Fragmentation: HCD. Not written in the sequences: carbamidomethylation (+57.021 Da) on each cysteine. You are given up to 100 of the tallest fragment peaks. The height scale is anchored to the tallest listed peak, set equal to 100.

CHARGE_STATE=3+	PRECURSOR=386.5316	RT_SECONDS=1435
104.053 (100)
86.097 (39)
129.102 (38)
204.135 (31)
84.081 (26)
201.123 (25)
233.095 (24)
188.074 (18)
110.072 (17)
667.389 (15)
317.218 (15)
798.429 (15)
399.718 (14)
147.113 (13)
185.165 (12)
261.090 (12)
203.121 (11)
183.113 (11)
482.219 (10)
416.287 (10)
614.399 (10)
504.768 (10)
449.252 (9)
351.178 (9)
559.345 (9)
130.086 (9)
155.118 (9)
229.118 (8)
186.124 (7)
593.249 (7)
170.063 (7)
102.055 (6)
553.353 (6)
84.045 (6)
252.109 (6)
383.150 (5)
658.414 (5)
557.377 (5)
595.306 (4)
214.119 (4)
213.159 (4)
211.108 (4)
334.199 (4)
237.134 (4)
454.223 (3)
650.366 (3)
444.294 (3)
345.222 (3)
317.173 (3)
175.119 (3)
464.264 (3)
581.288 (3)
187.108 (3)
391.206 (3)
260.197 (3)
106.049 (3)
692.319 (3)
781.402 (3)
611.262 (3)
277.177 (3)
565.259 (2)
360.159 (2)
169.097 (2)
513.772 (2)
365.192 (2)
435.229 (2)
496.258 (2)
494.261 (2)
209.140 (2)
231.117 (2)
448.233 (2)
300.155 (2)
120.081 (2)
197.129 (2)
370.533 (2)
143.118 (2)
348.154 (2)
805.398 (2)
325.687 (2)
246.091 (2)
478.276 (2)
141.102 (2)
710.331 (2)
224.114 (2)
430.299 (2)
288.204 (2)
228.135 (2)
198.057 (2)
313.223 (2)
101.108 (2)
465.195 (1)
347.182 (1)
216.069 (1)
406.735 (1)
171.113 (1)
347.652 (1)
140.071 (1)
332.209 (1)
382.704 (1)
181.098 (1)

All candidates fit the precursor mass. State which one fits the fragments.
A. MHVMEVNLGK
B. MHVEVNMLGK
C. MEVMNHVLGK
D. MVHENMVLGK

C
The matched b and y ions number 4 for A, 5 for B, 13 for C and 7 for D.

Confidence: 99%
Labelled peaks: 84.045: imm. E-H2O, 84.081: imm. K-NH3, 86.097: imm. L/I, 101.108: imm. K, 102.055: imm. E, 104.053: imm. M, 110.072: imm. H, 129.102: y1-H2O, 130.086: y1-NH3, 143.118: internal-LG-CO, 147.113: y1, 171.113: internal-LG, 185.165: internal-VL-CO, 186.124: y2-H2O, 187.108: y2-NH3, 201.123: internal-EV-CO, 203.121: internal-VM-CO, 204.135: y2, 209.140: internal-HV-CO, 211.108: internal-EV-H2O, 213.159: internal-VL, 224.114: internal-NH-CO, 229.118: internal-EV, 231.117: internal-VM, 233.095: a2, 237.134: internal-HV, 246.091: internal-MN, 252.109: internal-NH, 261.090: b2, 277.177: y5(2+), 317.218: y3, 325.687: y6-NH3(2+), 334.199: y6(2+), 351.178: internal-NHV, 360.159: b3, 383.150: internal-MNH, 391.206: y7-NH3(2+), 399.718: y7(2+), 416.287: y4, 449.252: y8(2+), 464.264: internal-NHVL, 482.219: internal-VMNH, 504.768: y9-H2O(2+), 513.772: y9(2+), 650.366: y6-NH3, 667.389: y6, 781.402: y7-NH3, 798.429: y7